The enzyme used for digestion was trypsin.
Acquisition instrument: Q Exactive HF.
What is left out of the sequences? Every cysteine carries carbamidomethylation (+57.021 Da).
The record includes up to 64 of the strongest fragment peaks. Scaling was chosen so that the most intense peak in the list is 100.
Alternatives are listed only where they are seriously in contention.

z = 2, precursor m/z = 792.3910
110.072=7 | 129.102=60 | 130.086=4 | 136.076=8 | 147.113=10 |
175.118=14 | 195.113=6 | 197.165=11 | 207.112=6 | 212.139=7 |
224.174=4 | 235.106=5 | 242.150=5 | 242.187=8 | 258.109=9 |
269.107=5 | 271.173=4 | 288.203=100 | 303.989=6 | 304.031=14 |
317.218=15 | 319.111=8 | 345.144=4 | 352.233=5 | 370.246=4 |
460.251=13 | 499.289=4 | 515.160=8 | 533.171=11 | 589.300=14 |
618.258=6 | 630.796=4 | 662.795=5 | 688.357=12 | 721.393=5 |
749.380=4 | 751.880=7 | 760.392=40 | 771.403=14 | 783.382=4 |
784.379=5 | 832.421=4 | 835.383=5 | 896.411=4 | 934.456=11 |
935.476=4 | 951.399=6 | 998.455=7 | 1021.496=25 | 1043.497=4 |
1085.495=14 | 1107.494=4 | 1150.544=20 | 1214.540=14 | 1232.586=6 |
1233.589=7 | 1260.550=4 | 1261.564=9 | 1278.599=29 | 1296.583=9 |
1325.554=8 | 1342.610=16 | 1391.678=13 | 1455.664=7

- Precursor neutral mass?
  Result 1582.767 Da; calc: (m/z − 1.00728) × 2.

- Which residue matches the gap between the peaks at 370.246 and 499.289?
  A residue mass of 129.043, that of glutamate (E), matches the observed gap of 129.043.

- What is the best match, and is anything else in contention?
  {"KIQESYM[+15.9949]VEGDLR": "high"}

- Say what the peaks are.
  288.20 → y2
760.39 → p-64(2+)
1278.60 → y11-64
1021.50 → y9-64
1150.54 → y10-64
1342.61 → y11
771.40 → y7-64
1085.50 → y9
589.30 → y5
1214.54 → y10
175.12 → y1
460.25 → y4
1391.68 → b12-18
688.36 → y6
934.46 → y8-64
258.11 → int QE
1296.58 → b11
1325.55 → y11-17
242.19 → b2
136.08 → imm(Y)
998.46 → y8
1233.59 → b11-64 M+1
1455.66 → y12
1232.59 → b11-64
662.80 → y11-18(2+)
721.39 → a6
242.15 → int IQ
352.23 → b3-18
835.38 → y7
749.38 → b6
896.41 → b7
499.29 → b4
783.38 → p-18(2+)
271.17 → y2-17
370.25 → b3
224.17 → b2-18
1107.49 → b9-17
832.42 → b7-64

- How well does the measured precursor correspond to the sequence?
  Theoretical m/z 792.3903; mass error +0.8 ppm.

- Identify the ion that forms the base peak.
  What appears at m/z 288.203 is y2, namely the last 2 residues (LR), charge 1+.